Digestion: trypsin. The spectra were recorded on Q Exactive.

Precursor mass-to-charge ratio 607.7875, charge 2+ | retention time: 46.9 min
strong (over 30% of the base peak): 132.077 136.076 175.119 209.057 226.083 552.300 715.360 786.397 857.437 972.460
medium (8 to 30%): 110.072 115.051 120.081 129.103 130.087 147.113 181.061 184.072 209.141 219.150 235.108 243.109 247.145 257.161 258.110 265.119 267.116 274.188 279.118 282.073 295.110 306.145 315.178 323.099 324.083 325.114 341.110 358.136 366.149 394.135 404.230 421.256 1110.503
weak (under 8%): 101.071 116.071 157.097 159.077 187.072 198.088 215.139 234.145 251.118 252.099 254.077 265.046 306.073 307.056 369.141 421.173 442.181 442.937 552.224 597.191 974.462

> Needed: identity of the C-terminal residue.
Arginine (R)

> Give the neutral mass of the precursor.
Computed: 1213.560 Da. Method: (m/z − 1.00728) × 2.

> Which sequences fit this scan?
NQDAAYMFVR
Confidence: high

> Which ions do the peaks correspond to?
175.119 is y1+, 274.188 is y2+, 421.256 is y3+, 552.300 is y4+, 715.360 is y5+, 786.397 is y6+, 857.437 is y7+, 972.460 is y8+, 243.109 is b2+, 358.136 is b3+, 257.161 is y2-NH3+, 404.230 is y3-NH3+, 226.083 is b2-NH3+, 341.110 is b3-NH3+, 159.077 is internal DA-CO, 187.072 is internal DA, 219.150 is internal FV-CO, 235.108 is internal AY, 247.145 is internal FV, 258.110 is internal DAA, 267.116 is internal YM-CO, 279.118 is internal MF, 295.110 is internal YM, 306.145 is internal AAY, 366.149 is internal AYM, 421.173 is internal DAAY, 442.181 is internal YMF, 101.071 is Q immonium, 120.081 is F immonium, 136.076 is Y immonium

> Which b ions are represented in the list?
b2 and b3.

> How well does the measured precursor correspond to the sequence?
The calculated m/z comes out at 607.7848, for an error of +4.5 ppm.

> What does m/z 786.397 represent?
The peak at m/z 786.397 comes from y6+, that is, the last 6 residues (AYMFVR), charge 1+.

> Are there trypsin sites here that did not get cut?
Missed sites: 0.